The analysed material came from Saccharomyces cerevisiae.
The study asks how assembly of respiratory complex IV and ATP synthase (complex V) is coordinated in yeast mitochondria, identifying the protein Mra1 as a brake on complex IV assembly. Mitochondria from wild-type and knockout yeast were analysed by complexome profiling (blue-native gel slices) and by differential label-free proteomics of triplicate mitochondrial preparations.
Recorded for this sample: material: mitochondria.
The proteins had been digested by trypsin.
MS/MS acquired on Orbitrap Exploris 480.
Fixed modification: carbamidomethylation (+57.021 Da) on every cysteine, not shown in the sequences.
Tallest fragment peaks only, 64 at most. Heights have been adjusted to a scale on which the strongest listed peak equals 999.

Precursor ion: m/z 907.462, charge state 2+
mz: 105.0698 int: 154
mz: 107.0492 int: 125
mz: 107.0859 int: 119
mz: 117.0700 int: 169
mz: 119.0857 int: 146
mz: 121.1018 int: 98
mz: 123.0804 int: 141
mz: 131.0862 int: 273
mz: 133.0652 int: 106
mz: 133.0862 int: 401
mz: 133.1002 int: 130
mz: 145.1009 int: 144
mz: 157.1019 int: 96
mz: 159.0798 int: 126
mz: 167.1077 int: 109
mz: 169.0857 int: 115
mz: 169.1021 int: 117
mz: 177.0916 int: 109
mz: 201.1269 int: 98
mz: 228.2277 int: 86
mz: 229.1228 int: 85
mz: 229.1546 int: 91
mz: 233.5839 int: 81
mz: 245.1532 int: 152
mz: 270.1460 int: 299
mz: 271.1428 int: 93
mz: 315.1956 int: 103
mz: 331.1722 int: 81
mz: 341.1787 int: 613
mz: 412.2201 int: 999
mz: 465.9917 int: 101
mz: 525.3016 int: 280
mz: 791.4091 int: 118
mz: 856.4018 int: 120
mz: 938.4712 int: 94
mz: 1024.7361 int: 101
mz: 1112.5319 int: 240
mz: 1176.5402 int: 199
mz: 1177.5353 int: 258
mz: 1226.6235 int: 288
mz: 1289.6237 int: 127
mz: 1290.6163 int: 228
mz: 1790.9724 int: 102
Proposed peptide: (fo)-LQAALISSFGSLM(ox)EFR
Confidence: uncertain, 40%
Fragment matches:
mz: 105.0698 int: 154 id: unknown
mz: 107.0492 int: 125 id: unknown
mz: 107.0859 int: 119 id: unknown
mz: 117.0700 int: 169 id: unknown
mz: 119.0857 int: 146 id: unknown
mz: 121.1018 int: 98 id: unknown
mz: 123.0804 int: 141 id: unknown
mz: 131.0862 int: 273 id: unknown
mz: 133.0652 int: 106 id: unknown
mz: 133.0862 int: 401 id: unknown
mz: 133.1002 int: 130 id: unknown
mz: 145.1009 int: 144 id: unknown
mz: 157.1019 int: 96 id: unknown
mz: 159.0798 int: 126 id: unknown
mz: 167.1077 int: 109 id: unknown
mz: 169.0857 int: 115 id: unknown
mz: 169.1021 int: 117 id: unknown
mz: 177.0916 int: 109 id: unknown
mz: 201.1269 int: 98 id: unknown
mz: 228.2277 int: 86 id: unknown
mz: 229.1228 int: 85 id: unknown
mz: 229.1546 int: 91 id: unknown
mz: 233.5839 int: 81 id: unknown
mz: 245.1532 int: 152 id: unknown
mz: 270.1460 int: 299 id: b2
mz: 271.1428 int: 93 id: internal-QAA
mz: 315.1956 int: 103 id: unknown
mz: 331.1722 int: 81 id: unknown
mz: 341.1787 int: 613 id: b3
mz: 412.2201 int: 999 id: b4
mz: 465.9917 int: 101 id: unknown
mz: 525.3016 int: 280 id: b5
mz: 791.4091 int: 118 id: y7-CH4SO
mz: 856.4018 int: 120 id: unknown
mz: 938.4712 int: 94 id: y8-CH4SO
mz: 1024.7361 int: 101 id: unknown
mz: 1112.5319 int: 240 id: unknown
mz: 1176.5402 int: 199 id: y10
mz: 1177.5353 int: 258 id: y10 M+1
mz: 1226.6235 int: 288 id: unknown
mz: 1289.6237 int: 127 id: y11
mz: 1290.6163 int: 228 id: unknown
mz: 1790.9724 int: 102 id: unknown